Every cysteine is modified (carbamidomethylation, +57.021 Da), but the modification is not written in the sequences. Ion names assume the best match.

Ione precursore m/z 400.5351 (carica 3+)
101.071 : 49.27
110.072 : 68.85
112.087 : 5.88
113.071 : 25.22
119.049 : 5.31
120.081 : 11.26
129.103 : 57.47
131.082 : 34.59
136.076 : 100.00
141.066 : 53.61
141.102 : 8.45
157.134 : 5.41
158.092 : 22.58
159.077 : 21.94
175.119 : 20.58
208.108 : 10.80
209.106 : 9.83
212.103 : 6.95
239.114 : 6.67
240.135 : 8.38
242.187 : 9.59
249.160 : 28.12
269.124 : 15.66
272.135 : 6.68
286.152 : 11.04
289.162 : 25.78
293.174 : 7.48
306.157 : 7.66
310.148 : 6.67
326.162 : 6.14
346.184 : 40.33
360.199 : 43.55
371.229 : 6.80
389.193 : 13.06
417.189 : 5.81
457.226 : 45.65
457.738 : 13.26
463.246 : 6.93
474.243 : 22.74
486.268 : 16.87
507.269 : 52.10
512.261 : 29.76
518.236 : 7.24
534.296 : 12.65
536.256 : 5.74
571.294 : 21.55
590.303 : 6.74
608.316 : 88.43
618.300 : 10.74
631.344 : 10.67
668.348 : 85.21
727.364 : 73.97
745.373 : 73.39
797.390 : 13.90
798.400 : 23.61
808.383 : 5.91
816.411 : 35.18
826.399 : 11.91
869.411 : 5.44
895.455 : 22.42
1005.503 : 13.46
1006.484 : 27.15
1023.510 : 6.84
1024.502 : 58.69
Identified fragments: 175.119 [y1 +R]; 289.162 [y3 +GG]; 360.199 [y4 +A]; 507.269 [y5 +F]; 608.316 [y6 +T]; 745.373 [y7 +H]; 816.411 [y8 +A]; 159.077 [b2 +GT]; 158.092 [y1-NH3]; 272.135 [y3-NH3]; 590.303 [y6-H2O]; 727.364 [y7-H2O]; 798.400 [y8-H2O]; 895.455 [y9-H2O]; 1023.510 [y10-H2O]; 1024.502 [y10-NH3]; 512.261 [y10-H2O++]; 141.066 [b2-H2O]; 269.124 [b3-H2O]; 131.082 [a2]; 239.114 [internal HT]; 306.157 [internal PAH]; 101.071 [Imm-Q]; 110.072 [Imm-H]; 112.087 [Imm-R-NH3]; 120.081 [Imm-F]
Candidates: {"GTQPAHTFAGGR": "99%"}
Modifications: none
Molecular formula: C51H78N18O16
Calculated mass: 1198.5843 Da
Mass error: -0.7 ppm
Share of listed intensity explained: 55%
From protein: adenine phosphoribosyltransferase (Tb07.43M14.180, Q57V32)
Location: 183-194
Precursor neutral mass: 1198.583 Da

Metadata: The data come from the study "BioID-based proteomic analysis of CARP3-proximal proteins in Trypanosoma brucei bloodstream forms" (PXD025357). Taxonomy: Trypanosoma brucei. Recorded for this sample: material: cells; time: bloodstream form. The digesting enzyme was trypsin. The mass spectrometer used for acquisition was Q Exactive. Fragments with a clear isotope pattern were recalculated as singly charged ions.